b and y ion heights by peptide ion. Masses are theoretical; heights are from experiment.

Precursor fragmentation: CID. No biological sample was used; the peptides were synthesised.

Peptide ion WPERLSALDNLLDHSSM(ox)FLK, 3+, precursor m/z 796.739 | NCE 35
(260.197 0.01) [y2]  (341.687 0.02) [b5++]
(407.265 0.06) [y3]  (413.182 0.07) [b3]
(420.722 0.04) [b7++]  (433.215 0.07) [y7++]
(490.729 0.09) [y8++]  (534.777 0.09) [b9++]
(547.271 0.15) [y9++]  (554.301 0.04) [y4]
(569.283 0.07) [b4]  (591.799 0.24) [b10++]
(603.813 0.03) [y10++]  (641.333 0.19) [y5]
(648.341 0.26) [b11++]  (660.834 0.95) [y11++]
(682.367 0.14) [b5]  (704.883 0.20) [b12++]
(718.348 0.21) [y12++]  (728.365 0.31) [y6]
(762.396 0.24) [b13++]  (769.399 1.00) [b6]
(810.409 0.07) [y14++]  (830.926 0.23) [b14++]
(840.436 0.09) [b7]  (853.925 0.06) [y15++]
(865.424 0.31) [y7]  (874.442 0.18) [b15++]
(917.958 0.11) [b16++]  (953.520 0.08) [b8]
(980.451 0.55) [y8]  (988.517 0.26) [y17++]
(991.475 0.26) [b17++]  (1053.038 0.04) [y18++]
(1065.010 0.50) [b18++]  (1068.547 0.78) [b9]
(1093.535 0.35) [y9]  (1121.552 0.28) [b19++]
(1182.590 0.19) [b10]  (1206.619 0.03) [y10]
(1295.674 0.12) [b11]  (1320.662 0.04) [y11]
(1408.758 0.09) [b12]  (1435.689 0.01) [y12]
(1523.785 0.18) [b13]  (1660.844 0.02) [b14]

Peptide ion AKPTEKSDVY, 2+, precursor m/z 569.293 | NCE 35
(182.081 0.03) [y1]  (200.139 0.20) [b2]
(281.150 0.02) [y2]  (469.727 0.37) [y8++]
(478.756 0.21) [b9++]  (527.282 0.02) [b5]
(533.774 0.03) [y9++]  (611.304 0.02) [y5]
(655.377 0.01) [b6]  (740.346 0.03) [y6]
(841.394 0.02) [y7]  (857.436 0.03) [b8]
(938.447 1.00) [y8]  (956.505 0.04) [b9]

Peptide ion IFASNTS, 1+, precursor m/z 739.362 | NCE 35
(261.160 0.07) [b2]  (321.140 0.01) [y3]
(332.197 0.12) [b3]  (408.173 0.16) [y4]
(419.229 0.13) [b4]  (479.210 0.39) [y5]
(533.272 0.60) [b5]  (626.278 0.07) [y6]
(634.320 1.00) [b6]

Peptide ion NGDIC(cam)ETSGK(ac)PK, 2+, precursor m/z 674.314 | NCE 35
(244.166 0.29) [y2]  (287.099 0.28) [b3]
(400.183 0.20) [b4]  (414.271 0.18) [y3]
(471.293 0.20) [y4]  (474.726 0.04) [y8++]
(531.268 0.06) [y9++]  (552.735 0.03) [b10++]
(558.325 0.36) [y5]  (560.213 0.11) [b5]
(588.782 0.04) [y10++]  (601.261 0.07) [b11++]
(617.293 0.56) [y11++]  (659.372 0.49) [y6]
(689.256 0.07) [b6]  (788.415 0.31) [y7]
(790.304 0.07) [b7]  (877.336 0.04) [b8]
(934.357 0.07) [b9]  (948.445 1.00) [y8]
(1061.530 0.22) [y9]  (1104.463 0.35) [b10]
(1176.557 0.06) [y10]  (1201.515 0.12) [b11]

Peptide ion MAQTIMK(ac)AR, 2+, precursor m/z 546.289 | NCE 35
(175.119 0.26) [y1]  (203.085 0.09) [b2]
(246.156 0.26) [y2]  (274.155 0.02) [y4++]
(330.697 0.04) [y5++]  (331.143 0.37) [b3]
(381.221 0.04) [y6++]  (416.262 0.67) [y3]
(423.714 0.10) [b7++]  (432.191 0.44) [b4]
(445.250 0.86) [y7++]  (459.233 0.04) [b8++]
(480.768 0.15) [y8++]  (660.386 0.62) [y5]
(676.316 0.26) [b6]  (761.434 1.00) [y6]
(846.421 0.33) [b7]  (889.492 0.21) [y7]
(917.458 0.19) [b8]  (960.530 0.08) [y8]

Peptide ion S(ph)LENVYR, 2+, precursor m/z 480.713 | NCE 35
(175.119 0.19) [y1]  (281.090 0.20) [b2]
(338.182 1.00) [y2]  (340.672 0.07) [y5++]
(397.214 0.02) [y6++]  (410.132 0.32) [b3]
(437.251 0.28) [y3]  (524.175 0.08) [b4]
(551.294 0.72) [y4]  (623.244 0.53) [b5]
(680.336 0.46) [y5]  (786.307 0.05) [b6]
(793.420 0.02) [y6]

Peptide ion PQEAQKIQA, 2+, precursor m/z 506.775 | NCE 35
(218.114 0.16) [y2]  (226.119 0.40) [b2]
(329.698 0.07) [y6++]  (331.198 0.05) [y3]
(341.680 0.01) [b6++]  (355.161 0.30) [b3]
(398.222 0.13) [b7++]  (426.198 0.24) [b4]
(458.248 0.17) [y8++]  (459.293 0.20) [y4]
(462.251 1.00) [b8++]  (554.257 0.29) [b5]
(587.351 0.11) [y5]  (658.388 0.26) [y6]
(682.352 0.24) [b6]  (787.431 0.81) [y7]
(795.436 0.41) [b7]  (915.489 0.02) [y8]

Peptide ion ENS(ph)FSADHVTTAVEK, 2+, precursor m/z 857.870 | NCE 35
(244.093 0.01) [b2]  (276.155 0.14) [y2]
(375.224 0.17) [y3]  (411.091 0.03) [b3]
(442.745 0.05) [y8++]  (446.261 0.21) [y4]
(484.661 0.03) [b8++]  (500.259 0.03) [y9++]
(534.195 0.04) [b9++]  (535.777 0.03) [y10++]
(547.309 0.20) [y5]  (558.160 0.04) [b4]
(579.293 0.18) [y11++]  (584.719 0.04) [b10++]
(635.243 0.03) [b11++]  (645.192 0.05) [b5]
(648.356 0.39) [y6]  (652.828 1.00) [y12++]
(670.761 0.13) [b12++]  (716.229 0.06) [b6]
(720.296 0.03) [b13++]  (736.327 0.29) [y13++]
(747.425 0.22) [y7]  (784.817 0.15) [b14++]
(793.348 0.27) [y14++]  (831.256 0.52) [b7]
(884.484 0.32) [y8]  (968.315 0.02) [b8]
(999.511 0.20) [y9]  (1070.548 0.19) [y10]
(1157.580 0.28) [y11]  (1168.431 0.02) [b10]
(1269.478 0.02) [b11]  (1304.648 0.19) [y12]
(1340.516 0.01) [b12]  (1439.584 0.04) [b13]
(1471.646 0.03) [y13]

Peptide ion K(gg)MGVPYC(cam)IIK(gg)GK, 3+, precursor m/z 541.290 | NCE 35
(204.134 0.14) [y2]  (280.182 0.05) [y4++]
(314.168 0.10) [b5++]  (336.724 0.06) [y5++]
(374.186 0.06) [b2]  (395.699 0.09) [b6++]
(416.739 0.29) [y6++]  (431.207 0.03) [b3]
(446.272 0.57) [y3]  (475.715 0.61) [b7++]
(498.271 0.08) [y7++]  (530.276 0.49) [b4]
(532.257 0.68) [b8++]  (546.797 0.06) [y8++]
(559.356 1.00) [y4]  (588.799 0.10) [b9++]
(596.331 0.04) [y9++]  (624.842 0.09) [y10++]
(627.328 0.11) [b5]  (672.440 0.70) [y5]
(690.362 0.06) [y11++]  (709.868 0.57) [b10++]
(738.379 0.15) [b11++]  (790.392 0.21) [b6]
(832.471 0.24) [y6]  (950.422 0.13) [b7]
(995.534 0.02) [y7]  (1063.506 0.07) [b8]

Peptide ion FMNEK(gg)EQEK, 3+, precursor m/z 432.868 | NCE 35
(147.113 0.05) [y1]  (202.611 0.33) [y3++]
(267.132 0.01) [y4++]  (276.155 0.06) [y2]
(279.116 0.19) [b2]  (382.673 0.12) [b5++]
(388.201 0.21) [y5++]  (393.159 0.08) [b3]
(404.214 0.20) [y3]  (447.195 0.04) [b6++]
(452.722 0.19) [y6++]  (509.744 1.00) [y7++]
(511.224 0.07) [b7++]  (522.202 0.11) [b4]
(533.257 0.43) [y4]  (575.264 0.42) [y8++]
(575.745 0.32) [b8++]  (775.394 0.06) [y5]

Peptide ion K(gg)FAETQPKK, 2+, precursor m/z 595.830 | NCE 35
(275.208 0.01) [y2]  (372.261 0.49) [y3]
(390.214 0.20) [b2]  (410.203 0.02) [b6++]
(458.730 0.06) [b7++]  (461.251 0.17) [b3]
(474.761 0.13) [y8++]  (500.319 0.21) [y4]
(522.777 0.07) [b8++]  (590.293 0.06) [b4]
(601.367 0.02) [y5]  (691.341 0.16) [b5]
(730.409 0.32) [y6]  (801.446 1.00) [y7]
(819.400 0.48) [b6]  (916.452 0.07) [b7]
(948.515 0.08) [y8]  (1044.547 0.16) [b8]

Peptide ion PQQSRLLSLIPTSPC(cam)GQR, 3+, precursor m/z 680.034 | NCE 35
(412.243 0.03) [b7++]  (451.711 0.31) [y8++]
(455.759 0.04) [b8++]  (508.253 0.03) [y9++]
(512.301 0.38) [b9++]  (568.843 0.62) [b10++]
(597.310 0.02) [b5]  (608.311 0.03) [y11++]
(617.282 0.12) [y5]  (664.853 0.03) [y12++]
(667.893 0.05) [b12++]  (704.314 0.05) [y6]
(710.394 0.02) [b6]  (711.409 0.06) [b13++]
(805.362 0.04) [y7]  (823.478 0.03) [b7]
(839.951 0.02) [b15++]  (842.962 0.02) [y15++]
(902.415 1.00) [y8]  (906.991 0.02) [y16++]
(910.510 0.24) [b8]  (932.491 0.02) [b17++]
(971.020 0.02) [y17++]  (1015.499 0.03) [y9]
(1023.595 0.06) [b9]  (1136.679 0.21) [b10]

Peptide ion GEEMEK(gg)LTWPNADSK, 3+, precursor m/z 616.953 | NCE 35
(187.071 0.04) [b2]  (234.145 0.09) [y2]
(316.114 0.24) [b3]  (349.172 0.01) [y3]
(409.671 0.18) [b6++]  (420.209 0.02) [y4]
(447.154 0.03) [b4]  (459.719 0.08) [y8++]
(466.213 0.04) [b7++]  (516.737 0.17) [b8++]
(534.252 0.06) [y5]  (576.197 0.11) [b5]
(609.777 0.06) [b9++]  (631.305 1.00) [y6]
(637.330 0.11) [y10++]  (658.303 0.03) [b10++]
(701.852 0.07) [y11++]  (715.324 0.02) [b11++]
(750.843 0.03) [b12++]  (767.372 0.19) [y12++]
(808.357 0.05) [b13++]  (817.384 0.30) [y7]
(818.335 0.14) [b6]  (831.893 0.25) [y13++]
(851.872 0.02) [b14++]  (918.432 0.09) [y8]
(931.419 0.11) [b7]  (1032.467 0.14) [b8]
(1218.546 0.05) [b9]

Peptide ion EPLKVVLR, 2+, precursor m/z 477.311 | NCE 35
(364.263 0.02) [y6++]  (387.271 0.02) [y3]
(412.789 0.04) [y7++]  (468.282 1.00) [b4]
(486.340 0.03) [y4]